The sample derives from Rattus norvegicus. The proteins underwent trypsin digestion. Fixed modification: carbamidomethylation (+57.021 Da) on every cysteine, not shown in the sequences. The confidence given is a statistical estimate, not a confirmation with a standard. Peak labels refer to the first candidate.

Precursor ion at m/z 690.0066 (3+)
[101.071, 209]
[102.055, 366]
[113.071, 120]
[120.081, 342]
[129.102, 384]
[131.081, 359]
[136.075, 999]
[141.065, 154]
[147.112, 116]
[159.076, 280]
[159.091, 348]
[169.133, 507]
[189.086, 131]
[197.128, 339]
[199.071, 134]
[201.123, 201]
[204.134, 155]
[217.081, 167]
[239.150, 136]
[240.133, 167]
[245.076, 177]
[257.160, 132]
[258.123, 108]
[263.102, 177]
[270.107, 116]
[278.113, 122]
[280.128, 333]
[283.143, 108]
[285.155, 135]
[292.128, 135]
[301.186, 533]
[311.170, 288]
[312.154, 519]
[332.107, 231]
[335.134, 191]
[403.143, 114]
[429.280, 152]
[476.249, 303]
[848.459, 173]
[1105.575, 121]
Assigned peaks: 147.112 y1 +K, 204.134 y2 +G, 301.186 y3 +P, 429.280 y4 +K, 848.459 y7 +YQQ, 1105.575 y9 +AW, 159.076 b2 +AS, 403.143 b4 +ED, 129.102 y1-18, 141.065 b2-18, 270.107 b3-18, 131.081 a2, 285.155 NGL internal, 332.107 SED internal, 335.134 YNG internal, 101.071 imm(Q), 102.055 imm(E), 136.075 imm(Y), 159.091 imm(W)
Top hit: ASEDIYNGLAWYQQKPGK
Estimated confidence: fairly high, 90%
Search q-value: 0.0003; Precursor neutral mass: 2066.998 Da; Order not fixed by the main ion series: A1-S2, E3-D4, I5-L9, A10-W11, Y12-Q14